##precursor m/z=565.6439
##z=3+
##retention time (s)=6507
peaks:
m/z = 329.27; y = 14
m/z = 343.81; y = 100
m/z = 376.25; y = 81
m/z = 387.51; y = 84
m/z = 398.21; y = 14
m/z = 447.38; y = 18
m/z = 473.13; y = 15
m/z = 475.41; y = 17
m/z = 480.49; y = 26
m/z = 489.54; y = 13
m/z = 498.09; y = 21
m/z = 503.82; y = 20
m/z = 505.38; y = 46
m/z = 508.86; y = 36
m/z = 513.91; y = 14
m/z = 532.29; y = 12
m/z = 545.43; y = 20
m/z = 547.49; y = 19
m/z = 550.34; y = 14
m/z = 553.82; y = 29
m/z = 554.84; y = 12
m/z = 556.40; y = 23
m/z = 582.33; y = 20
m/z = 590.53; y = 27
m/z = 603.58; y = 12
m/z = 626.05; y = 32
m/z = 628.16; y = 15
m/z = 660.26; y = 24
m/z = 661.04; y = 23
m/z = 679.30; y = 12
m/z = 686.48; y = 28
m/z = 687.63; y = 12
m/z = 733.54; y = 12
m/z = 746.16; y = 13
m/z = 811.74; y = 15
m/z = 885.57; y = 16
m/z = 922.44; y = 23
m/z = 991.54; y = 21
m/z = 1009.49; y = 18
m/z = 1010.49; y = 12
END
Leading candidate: TETISFGSVSPGGVK(+229.16), 0.99
Theoretical neutral mass: 1693.9090 Da
Matched intensity: 62%
Bond coverage: 8 of 14
Protein match: Band 4.1-like protein 3 (EPB41L3, Q9Y2J2)
Position in protein: 953-967
Fragment assignments:
ion	m/z
y5++	343.81
y1	376.25
y6++	387.51
y2	475.41
y8++	480.49
b10++	505.38
y9++	508.86
b5 or y3	532.29
b11++	553.82
y10++ or b12++	582.33
y11++	626.05
b14++	660.26
b6	679.30
y5	686.48
y5 iso1	687.63
b9	922.44
b10	1009.49
b10 iso1	1010.49

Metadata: Source organism: Homo sapiens. Proteins were digested with trypsin. MS/MS on Orbitrap Fusion, fragmentation by CID. Fragment m/z values are accurate only to about 0.5.